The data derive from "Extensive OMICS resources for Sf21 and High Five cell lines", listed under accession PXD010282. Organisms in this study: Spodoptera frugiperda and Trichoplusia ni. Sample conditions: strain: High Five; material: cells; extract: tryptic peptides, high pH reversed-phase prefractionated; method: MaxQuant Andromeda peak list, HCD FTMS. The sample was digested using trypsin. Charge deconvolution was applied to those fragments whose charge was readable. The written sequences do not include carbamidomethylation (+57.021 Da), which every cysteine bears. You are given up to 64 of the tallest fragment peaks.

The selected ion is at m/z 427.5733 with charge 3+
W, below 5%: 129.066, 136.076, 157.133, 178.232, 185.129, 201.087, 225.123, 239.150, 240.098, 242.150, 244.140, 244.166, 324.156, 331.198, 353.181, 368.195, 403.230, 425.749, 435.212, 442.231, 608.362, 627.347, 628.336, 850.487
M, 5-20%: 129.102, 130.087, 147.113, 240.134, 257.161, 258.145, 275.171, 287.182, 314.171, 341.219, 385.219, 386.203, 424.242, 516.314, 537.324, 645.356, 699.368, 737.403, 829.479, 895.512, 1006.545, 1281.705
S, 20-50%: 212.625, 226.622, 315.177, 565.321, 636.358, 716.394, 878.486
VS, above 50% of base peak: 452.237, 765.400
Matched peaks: 452.24 [b(4)], 765.40 [b(7)], 716.39 [y(6)], 565.32 [b(5)], 226.62 [b(4)(2+)], 636.36 [b(6)], 315.18 [b(3)], 878.49 [b(8)], 424.24 [a(4)], 645.36 [y(5)], 129.10 [y(1)-18], 537.32 [a(5)], 258.15 [y(2)-17], 516.31 [y(4)], 386.20 [y(3)-17], 1006.55 [b(9)], 737.40 [a(7)], 287.18 [a(3)], 257.16 [y(2)-18], 699.37 [y(6)-17], 147.11 [y(1)], 130.09 [y(1)-17], 829.48 [y(7)], 314.17 [internal LAE], 385.22 [y(3)-18], 275.17 [y(2)], 242.15 [internal LQ], 201.09 [internal AE], 628.34 [y(5)-17], 850.49 [a(8)], 403.23 [y(3)], 157.13 [internal LA-28], 442.23 [internal AELQ], 185.13 [internal LA], 627.35 [y(5)-18], 435.21 [b(4)-17], 608.36 [a(6)], 244.14 [b(2)]
First choice: RSAHLAELQQK - very high, 99%
Mass error: -1.3 ppm
Explained intensity: 88%
Backbone bonds with an ion: 9 of 10
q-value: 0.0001
Measured neutral mass: 1279.698 Da